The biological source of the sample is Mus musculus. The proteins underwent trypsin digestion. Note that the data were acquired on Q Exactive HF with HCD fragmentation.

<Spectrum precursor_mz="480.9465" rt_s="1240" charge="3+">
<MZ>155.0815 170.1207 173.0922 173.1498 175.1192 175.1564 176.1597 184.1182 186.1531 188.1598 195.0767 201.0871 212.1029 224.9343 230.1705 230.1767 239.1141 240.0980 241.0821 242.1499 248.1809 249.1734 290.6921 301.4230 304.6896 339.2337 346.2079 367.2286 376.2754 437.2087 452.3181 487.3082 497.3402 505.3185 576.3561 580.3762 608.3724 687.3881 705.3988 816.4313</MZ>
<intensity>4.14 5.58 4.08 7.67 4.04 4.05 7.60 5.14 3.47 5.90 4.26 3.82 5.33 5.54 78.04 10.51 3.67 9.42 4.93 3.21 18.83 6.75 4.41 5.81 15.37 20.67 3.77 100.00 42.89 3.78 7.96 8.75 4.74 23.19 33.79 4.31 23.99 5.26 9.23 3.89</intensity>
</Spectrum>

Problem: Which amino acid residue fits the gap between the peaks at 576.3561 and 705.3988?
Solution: Subtraction gives 129.0427, which matches the residue mass of glutamate (E) (129.0426).

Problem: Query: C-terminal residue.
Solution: Residue: lysine (K).

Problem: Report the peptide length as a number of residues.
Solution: Length: 8 residues.

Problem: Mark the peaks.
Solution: 376.2754 (y(1) +K(tmt)), 505.3185 (y(2) +E), 576.3561 (y(3) +A), 705.3988 (y(4) +E), 367.2286 (b(1) +(tmt)-H), 184.1182 (b(1)++), 608.3724 (b(3) +LQ), 304.6896 (b(3)++), 487.3082 (y(2)-H2O), 687.3881 (y(4)-H2O), 816.4313 (y(5)-NH3), 339.2337 (a(1)), 452.3181 (a(2)), 580.3762 (a(3)), 173.0922 (int. EA-CO), 201.0871 (int. EA), 242.1499 (int. LQ), 230.1705 (tag ion)

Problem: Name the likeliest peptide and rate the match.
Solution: (tmt)-HLQQEAEK(tmt) (99%)

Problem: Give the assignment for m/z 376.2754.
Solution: Ion: y(1). m/z: 376.2754. Corresponds to the last residue (K), charge 1+.

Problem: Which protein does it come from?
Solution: GRB10-interacting GYF protein 1 (Gigyf1, Q99MR1), residues 429 to 436.

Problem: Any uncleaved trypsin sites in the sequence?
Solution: Missed cleavages: none.